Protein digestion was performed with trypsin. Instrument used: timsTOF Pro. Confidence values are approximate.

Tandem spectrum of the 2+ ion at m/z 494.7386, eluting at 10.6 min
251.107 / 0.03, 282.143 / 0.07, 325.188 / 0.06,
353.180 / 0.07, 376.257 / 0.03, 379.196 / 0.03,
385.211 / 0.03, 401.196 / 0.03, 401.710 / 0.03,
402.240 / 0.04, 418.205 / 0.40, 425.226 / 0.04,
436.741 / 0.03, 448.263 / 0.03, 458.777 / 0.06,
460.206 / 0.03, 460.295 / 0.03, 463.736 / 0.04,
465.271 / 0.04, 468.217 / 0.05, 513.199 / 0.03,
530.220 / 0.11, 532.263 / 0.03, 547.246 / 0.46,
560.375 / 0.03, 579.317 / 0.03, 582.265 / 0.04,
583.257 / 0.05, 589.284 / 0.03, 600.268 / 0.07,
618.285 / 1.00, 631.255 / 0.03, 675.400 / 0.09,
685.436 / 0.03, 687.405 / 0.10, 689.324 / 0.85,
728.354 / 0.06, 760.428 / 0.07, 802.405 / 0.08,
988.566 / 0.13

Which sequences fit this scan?
EGLAAENER 99%

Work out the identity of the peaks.
y3 (418.205), y4 (547.246), y5 (618.285), y6 (689.324), y7 (802.405), y7 2+ (401.710), y4-NH3 (530.220), y5-H2O (600.268), b3-H2O (282.143), b4-H2O (353.180), int. LAAE (385.211)

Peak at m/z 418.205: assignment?
The peak at m/z 418.205 is y3: the last 3 residues (NER), charge 1+.

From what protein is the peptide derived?
Efflux transporter periplasmic adaptor subunit (BKM63_17645, A0A1J7CGM5), residues 117 to 125 (shared; other genes: 1).

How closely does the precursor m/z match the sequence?
Taking 494.7383 as the calculated m/z, the error equals +0.5 ppm.

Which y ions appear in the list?
y3, y4, y5, y6 and y7.